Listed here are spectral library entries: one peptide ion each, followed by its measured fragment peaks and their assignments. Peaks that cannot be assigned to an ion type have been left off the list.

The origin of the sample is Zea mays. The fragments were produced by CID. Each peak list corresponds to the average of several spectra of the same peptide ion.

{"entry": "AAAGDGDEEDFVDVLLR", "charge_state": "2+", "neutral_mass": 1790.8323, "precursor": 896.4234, "msms": [[244.085,8,"int. AGD"],[386.156,22,"b5"],[401.280,33,"y3"],[443.177,10,"b6"],[500.350,41,"y4"],[558.209,36,"b7"],[615.374,80,"y5"],[616.370,23,"y5 isotope"],[687.248,40,"b8"],[714.441,24,"y6"],[789.858,53,"y14++"],[816.292,22,"b9"],[825.375,100,"y15++"],[860.894,7,"y16++"],[861.504,37,"y7"],[887.404,25,"parent-H2O++"],[887.911,41,"parent-NH3++"],[931.316,30,"b10"],[976.530,41,"y8"],[1078.386,16,"b11"],[1087.565,9,"y9-H2O"],[1105.579,41,"y9"],[1177.453,15,"b12"],[1234.623,22,"y10"]]}
Posterior probability: 0.99